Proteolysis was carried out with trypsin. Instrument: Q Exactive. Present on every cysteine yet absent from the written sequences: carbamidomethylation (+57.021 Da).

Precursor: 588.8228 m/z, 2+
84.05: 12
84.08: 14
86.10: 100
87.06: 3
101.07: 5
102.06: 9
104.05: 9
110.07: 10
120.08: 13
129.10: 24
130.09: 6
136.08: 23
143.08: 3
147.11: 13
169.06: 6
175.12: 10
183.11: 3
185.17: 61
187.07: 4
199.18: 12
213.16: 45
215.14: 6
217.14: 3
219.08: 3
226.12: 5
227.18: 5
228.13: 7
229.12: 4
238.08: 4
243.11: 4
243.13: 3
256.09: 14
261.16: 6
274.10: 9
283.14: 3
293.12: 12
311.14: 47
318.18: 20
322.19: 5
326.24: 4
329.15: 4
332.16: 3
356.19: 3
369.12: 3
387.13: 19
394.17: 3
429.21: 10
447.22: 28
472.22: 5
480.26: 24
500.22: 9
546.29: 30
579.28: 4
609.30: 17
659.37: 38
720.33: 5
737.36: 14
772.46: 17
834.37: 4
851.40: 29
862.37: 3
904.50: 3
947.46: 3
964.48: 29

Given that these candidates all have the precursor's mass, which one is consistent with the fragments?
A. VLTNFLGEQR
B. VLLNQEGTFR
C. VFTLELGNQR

Choose B, VLLNQEGTFR.

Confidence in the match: secure
Peak assignments:
84.05,Imm-E-H2O
86.10,Imm-L/I
87.06,Imm-N
101.07,Imm-Q
102.06,Imm-E
120.08,Imm-F
175.12,y1
185.17,a2
199.18,int. LL-CO
213.16,b2
227.18,int. LL
228.13,int. LN
243.11,int. NQ
322.19,y2
326.24,b3
356.19,int. LNQ
480.26,y4
609.30,y5
720.33,y6-NH3
737.36,y6
834.37,y7-NH3
851.40,y7
947.46,y8-NH3
964.48,y8
Probably co-isolated: EGSMLLVEGNK (2+), giving y1 147.11, b2 187.07, y2 261.16, b3 274.10, y3 318.18, y4 447.22, y5 546.29, y6 659.37, y7 772.46